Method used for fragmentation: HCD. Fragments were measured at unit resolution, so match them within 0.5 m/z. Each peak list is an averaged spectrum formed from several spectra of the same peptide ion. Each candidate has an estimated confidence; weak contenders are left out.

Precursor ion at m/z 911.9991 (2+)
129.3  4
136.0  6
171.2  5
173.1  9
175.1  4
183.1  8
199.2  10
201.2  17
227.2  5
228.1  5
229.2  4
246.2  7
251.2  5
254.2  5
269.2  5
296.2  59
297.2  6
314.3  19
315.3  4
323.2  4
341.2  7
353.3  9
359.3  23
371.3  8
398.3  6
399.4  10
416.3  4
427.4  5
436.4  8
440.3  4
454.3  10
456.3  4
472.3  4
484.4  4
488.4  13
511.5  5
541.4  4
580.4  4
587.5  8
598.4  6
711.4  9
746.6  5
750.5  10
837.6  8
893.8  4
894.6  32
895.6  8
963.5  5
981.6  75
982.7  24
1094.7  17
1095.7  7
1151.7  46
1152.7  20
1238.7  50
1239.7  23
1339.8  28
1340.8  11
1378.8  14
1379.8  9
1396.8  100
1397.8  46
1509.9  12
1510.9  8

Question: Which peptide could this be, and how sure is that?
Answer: ISLIGTSGISGSYVELRA
Assignment confidence: near certain
Close rivals: none

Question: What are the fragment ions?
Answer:
1396.8 y14
981.6 y9
296.2 b3-18
1238.7 y12
1151.7 y11
1397.8 y14 isotope
894.6 y8
1339.8 y13
982.7 y9 isotope
1239.7 y12 isotope
359.3 y3
1152.7 y11 isotope
314.3 b3
201.2 b2
1094.7 y10
1378.8 y14-18
488.4 y4
1509.9 y15
1340.8 y13 isotope
750.5 y6
399.4 a4
173.1 a2
711.4 b8-18
183.1 b2-18
895.6 y8 isotope
837.6 y7
587.5 y5
1510.9 y15 isotope
246.2 y2
1095.7 y10 isotope
341.2 y3-18
746.6 y15-18^2
427.4 b4
963.5 y9-18
456.3 a5
484.4 b5

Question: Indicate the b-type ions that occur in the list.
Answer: b2, b3, b4 and b5.